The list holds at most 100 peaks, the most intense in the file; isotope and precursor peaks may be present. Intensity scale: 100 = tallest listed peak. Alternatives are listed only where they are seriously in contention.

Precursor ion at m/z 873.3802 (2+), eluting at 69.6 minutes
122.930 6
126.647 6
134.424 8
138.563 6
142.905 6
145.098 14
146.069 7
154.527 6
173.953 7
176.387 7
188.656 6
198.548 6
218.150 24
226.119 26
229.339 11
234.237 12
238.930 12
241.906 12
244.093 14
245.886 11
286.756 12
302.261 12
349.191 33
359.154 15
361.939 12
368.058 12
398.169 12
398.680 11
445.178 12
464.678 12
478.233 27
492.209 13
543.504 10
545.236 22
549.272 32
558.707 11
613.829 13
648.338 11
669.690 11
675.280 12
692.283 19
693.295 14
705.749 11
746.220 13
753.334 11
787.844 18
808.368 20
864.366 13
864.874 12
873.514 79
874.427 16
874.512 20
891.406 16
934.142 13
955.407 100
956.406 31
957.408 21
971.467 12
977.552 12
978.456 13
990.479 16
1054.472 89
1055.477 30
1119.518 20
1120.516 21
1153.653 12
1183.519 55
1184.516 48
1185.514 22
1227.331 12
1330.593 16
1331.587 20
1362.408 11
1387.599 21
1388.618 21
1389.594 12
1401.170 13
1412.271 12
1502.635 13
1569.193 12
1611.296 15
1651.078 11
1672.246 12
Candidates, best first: {"ATADGFEVM[+15.9949]C[+57.0215]VAEMAK": "99%"}
Bond coverage: 12 of 15
Taxon: Dehalococcoides mccartyi
Measured neutral mass: 1744.746 Da
Explained peaks: 145.098 is a2, 218.150 is y2, 226.119 is b3-H2O, 244.093 is ADG internal, 349.191 is y3, 359.154 is b4, 398.169 is b5-H2O, 478.233 is y4, 545.236 is b6-H2O, 549.272 is y5, 648.338 is y6, 692.283 is b7, 808.368 is y7, 864.366 is precursor-H2O 2+, 864.874 is precursor-H2O 2+ isotope, 891.406 is y8-CH4SO, 955.407 is y8, 956.406 is y8 isotope, 957.408 is y8 2nd isotope, 990.479 is y9-CH4SO, 1054.472 is y9, 1055.477 is y9 isotope, 1119.518 is y10-CH4SO, 1120.516 is y10-CH4SO isotope, 1183.519 is y10, 1184.516 is y10 isotope, 1185.514 is y10 2nd isotope, 1330.593 is y11, 1331.587 is y11 isotope, 1387.599 is y12, 1502.635 is y13

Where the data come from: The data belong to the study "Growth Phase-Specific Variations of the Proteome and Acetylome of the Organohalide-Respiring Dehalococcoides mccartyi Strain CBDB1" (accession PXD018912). Species of origin: Dehalococcoides mccartyi CBDB1. Experimental condition: strain: CBDB1; material: cells; medium: carbonate-buffered synthetic medium with acetate, hydrogen and 1,2,3-trichlorobenzene. Proteins were digested with trypsin.